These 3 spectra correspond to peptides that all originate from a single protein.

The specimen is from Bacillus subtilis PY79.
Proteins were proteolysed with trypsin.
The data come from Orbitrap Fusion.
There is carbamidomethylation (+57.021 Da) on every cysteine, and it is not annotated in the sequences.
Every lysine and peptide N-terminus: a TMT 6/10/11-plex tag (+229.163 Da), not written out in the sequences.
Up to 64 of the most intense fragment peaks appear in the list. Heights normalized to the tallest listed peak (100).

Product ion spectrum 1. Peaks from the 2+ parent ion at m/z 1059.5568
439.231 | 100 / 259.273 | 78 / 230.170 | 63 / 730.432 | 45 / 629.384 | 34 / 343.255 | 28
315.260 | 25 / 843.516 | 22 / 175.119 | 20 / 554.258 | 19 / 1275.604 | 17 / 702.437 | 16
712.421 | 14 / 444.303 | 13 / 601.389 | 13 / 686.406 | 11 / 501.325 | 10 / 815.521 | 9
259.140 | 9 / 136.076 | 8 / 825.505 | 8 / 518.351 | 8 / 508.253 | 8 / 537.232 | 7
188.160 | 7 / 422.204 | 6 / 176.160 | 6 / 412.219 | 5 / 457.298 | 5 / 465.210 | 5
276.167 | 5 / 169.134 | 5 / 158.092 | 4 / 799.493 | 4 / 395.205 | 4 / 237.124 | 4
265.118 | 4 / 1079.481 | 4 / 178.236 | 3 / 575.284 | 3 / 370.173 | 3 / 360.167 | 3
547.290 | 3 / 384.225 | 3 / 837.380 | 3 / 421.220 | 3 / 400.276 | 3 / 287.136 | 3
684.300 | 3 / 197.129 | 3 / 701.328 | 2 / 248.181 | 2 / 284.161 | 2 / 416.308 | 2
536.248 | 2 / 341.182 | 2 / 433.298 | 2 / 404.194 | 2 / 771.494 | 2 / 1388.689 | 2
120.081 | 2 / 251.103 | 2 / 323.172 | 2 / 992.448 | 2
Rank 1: ITGQTIPVSGAYFN[+0.9840]YTR
Confidence: 0.99
Annotated peaks: imm F = 120.081; imm Y = 136.076; y1-17 = 158.092; PV-28 internal = 169.134; y1 = 175.119; PV internal = 197.129; whole tag = 230.170; YT-28 internal = 237.124; y2-17 = 259.140; YT internal = 265.118; y2 = 276.167; PVS internal = 284.161; TGQ internal = 287.136; a1 = 315.260; PVSG internal = 341.182; b1 = 343.255; PVSGA internal = 412.219; a2 = 416.308; y3-18 = 421.220; y3-17 = 422.204; y3 = 439.231; b2 = 444.303; b3 = 501.325; y4-18 = 536.248; y4-17 = 537.232; y4 = 554.258; PVSGAY internal = 575.284; a4 = 601.389; b4 = 629.384; y5-17 = 684.300; y5 = 701.328; a5 = 702.437; b5-18 = 712.421; b5 = 730.432; a6 = 815.521; b6-18 = 825.505; b6 = 843.516; y8 = 992.448; y9 = 1079.481; y11 = 1275.604; y12 = 1388.689

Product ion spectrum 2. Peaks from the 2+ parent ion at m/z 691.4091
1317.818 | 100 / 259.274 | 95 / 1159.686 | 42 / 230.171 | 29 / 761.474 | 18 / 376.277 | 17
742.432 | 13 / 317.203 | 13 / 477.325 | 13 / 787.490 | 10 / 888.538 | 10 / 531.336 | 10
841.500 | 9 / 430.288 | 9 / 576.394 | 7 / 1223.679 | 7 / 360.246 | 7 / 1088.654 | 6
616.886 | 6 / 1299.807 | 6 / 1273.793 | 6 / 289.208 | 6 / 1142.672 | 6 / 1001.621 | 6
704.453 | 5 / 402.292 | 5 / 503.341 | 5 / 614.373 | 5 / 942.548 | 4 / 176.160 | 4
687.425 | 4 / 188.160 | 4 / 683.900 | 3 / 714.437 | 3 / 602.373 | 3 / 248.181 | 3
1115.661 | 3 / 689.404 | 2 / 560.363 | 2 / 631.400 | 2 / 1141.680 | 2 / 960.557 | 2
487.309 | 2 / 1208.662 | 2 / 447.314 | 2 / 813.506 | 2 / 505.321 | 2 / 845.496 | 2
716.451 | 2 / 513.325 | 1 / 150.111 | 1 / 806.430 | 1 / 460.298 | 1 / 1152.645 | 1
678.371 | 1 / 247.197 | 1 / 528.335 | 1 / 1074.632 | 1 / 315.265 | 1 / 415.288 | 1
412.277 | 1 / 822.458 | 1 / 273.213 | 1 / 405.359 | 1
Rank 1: SLTM[+15.9949]QVTK
Confidence: 0.99
Annotated peaks: whole tag = 230.171; a1 = 289.208; b1 = 317.203; y1 = 376.277; a2 = 402.292; b2-18 = 412.277; b2 = 430.288; y2-17 = 460.298; y2 = 477.325; a3 = 503.341; b3-18 = 513.325; b3 = 531.336; y3 = 576.394; b4-64 = 614.373; b4 = 678.371; y4-17 = 687.425; y4 = 704.453; b5-64 = 742.432; y5-64 = 787.490; b5 = 806.430; b6-64 = 841.500; y6-64 = 888.538; b7-64 = 942.548; y7-64 = 1001.621

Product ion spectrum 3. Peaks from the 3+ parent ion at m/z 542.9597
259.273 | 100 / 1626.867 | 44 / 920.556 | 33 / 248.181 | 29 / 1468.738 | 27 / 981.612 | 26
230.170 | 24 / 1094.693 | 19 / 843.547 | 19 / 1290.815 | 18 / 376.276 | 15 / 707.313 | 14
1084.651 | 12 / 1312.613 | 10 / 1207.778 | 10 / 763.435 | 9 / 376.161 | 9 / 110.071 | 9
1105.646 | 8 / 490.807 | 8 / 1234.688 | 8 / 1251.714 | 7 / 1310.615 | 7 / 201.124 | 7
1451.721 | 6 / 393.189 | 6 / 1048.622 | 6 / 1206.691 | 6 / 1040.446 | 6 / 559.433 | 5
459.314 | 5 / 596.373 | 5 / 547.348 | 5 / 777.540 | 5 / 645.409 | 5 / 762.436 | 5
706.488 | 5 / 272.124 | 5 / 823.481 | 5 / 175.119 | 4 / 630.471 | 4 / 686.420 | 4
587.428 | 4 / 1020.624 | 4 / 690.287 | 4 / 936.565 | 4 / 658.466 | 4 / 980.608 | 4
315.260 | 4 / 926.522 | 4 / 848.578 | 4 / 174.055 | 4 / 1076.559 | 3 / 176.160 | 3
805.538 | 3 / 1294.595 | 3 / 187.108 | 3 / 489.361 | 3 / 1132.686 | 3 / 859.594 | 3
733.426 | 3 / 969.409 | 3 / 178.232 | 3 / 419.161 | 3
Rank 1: KAFDQGEW[+31.9898]R
Confidence: 0.90
Annotated peaks: y1 = 175.119; whole tag = 230.170; y2-17 = 376.161; y2 = 393.189; a1 = 559.433; b1 = 587.428; a2 = 630.471; b2 = 658.466; y5-17 = 690.287; y5 = 707.313; a3 = 777.540; b3 = 805.538; b4 = 920.556; y7 = 969.409; a5 = 1020.624; y8 = 1040.446; b5 = 1048.622; b6 = 1105.646; a7 = 1206.691; b7 = 1234.688; precursor = 1626.867

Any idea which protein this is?
Putative aldehyde dehydrogenase DhaS (dhaS, O34660).

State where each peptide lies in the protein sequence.
SLTMQVTK (3-10), KAFDQGEWR (68-76), ITGQTIPVSGAYFNYTR (138-154).

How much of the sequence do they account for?
34 of 495 residues covered (7%).